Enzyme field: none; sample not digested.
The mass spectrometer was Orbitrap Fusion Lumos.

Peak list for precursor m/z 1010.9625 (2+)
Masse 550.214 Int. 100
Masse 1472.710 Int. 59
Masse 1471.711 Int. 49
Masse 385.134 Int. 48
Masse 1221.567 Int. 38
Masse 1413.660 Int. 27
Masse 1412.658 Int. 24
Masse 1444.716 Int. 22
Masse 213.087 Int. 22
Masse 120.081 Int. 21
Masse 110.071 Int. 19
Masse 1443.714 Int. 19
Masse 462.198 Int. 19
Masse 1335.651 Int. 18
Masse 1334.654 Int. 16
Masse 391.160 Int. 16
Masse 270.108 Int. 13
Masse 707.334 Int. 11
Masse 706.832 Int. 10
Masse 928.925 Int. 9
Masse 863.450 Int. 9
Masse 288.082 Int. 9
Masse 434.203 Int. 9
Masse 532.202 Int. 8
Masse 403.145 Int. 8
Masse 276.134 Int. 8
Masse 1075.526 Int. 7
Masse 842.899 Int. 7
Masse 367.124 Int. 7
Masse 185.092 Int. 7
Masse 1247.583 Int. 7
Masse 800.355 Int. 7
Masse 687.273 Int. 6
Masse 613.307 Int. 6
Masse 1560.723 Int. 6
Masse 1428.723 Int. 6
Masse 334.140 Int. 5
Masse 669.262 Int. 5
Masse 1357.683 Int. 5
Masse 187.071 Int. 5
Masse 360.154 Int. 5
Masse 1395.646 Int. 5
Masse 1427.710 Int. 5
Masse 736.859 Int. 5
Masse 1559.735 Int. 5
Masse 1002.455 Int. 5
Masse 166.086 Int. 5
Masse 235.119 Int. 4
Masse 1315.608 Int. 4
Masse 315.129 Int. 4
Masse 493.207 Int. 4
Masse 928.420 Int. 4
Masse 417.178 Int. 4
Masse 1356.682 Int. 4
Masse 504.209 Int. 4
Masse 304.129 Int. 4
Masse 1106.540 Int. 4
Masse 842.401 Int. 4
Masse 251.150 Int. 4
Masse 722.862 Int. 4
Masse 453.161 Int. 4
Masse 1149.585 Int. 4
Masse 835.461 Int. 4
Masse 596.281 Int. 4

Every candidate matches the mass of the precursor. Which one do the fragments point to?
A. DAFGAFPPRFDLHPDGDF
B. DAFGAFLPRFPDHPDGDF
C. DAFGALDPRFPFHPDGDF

The answer is DAFGAFPPRFDLHPDGDF, option A. Matched fragment ions of the b and y series: 19 for A, 15 for B and 13 for C.

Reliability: 99%
Peak labels: y5 at 550.214 | b13 13C at 1472.710 | b13 at 1471.711 | int. PDGD at 385.134 | b11 at 1221.567 | y12 13C at 1413.660 | y12 at 1412.658 | a13 13C at 1444.716 | int. PD at 213.087 | immonium F at 120.081 | immonium H at 110.071 | a13 at 1443.714 | b5 at 462.198 | b12 13C at 1335.651 | b12 at 1334.654 | b4 at 391.160 | int. PDG at 270.108 | y12++ 13C at 707.334 | y12++ at 706.832 | b17++ 13C at 928.925 | int. DGD at 288.082 | a5 at 434.203 | y5-H2O at 532.202 | int. AFG at 276.134 | b15++ 13C at 842.899 | int. PD-CO at 185.092 | y7 at 800.355 | y6 at 687.273 | int. PPRFD at 613.307 | b3 at 334.140 | y6-H2O at 669.262 | b2 at 187.071 | y13 at 1559.735 | precursor-NH3++ at 1002.455 | y1 at 166.086 | int. HP at 235.119 | y11 at 1315.608 | b17++ at 928.420 | b10 at 1106.540 | b15++ at 842.401 | int. LH at 251.150 | y4 at 453.161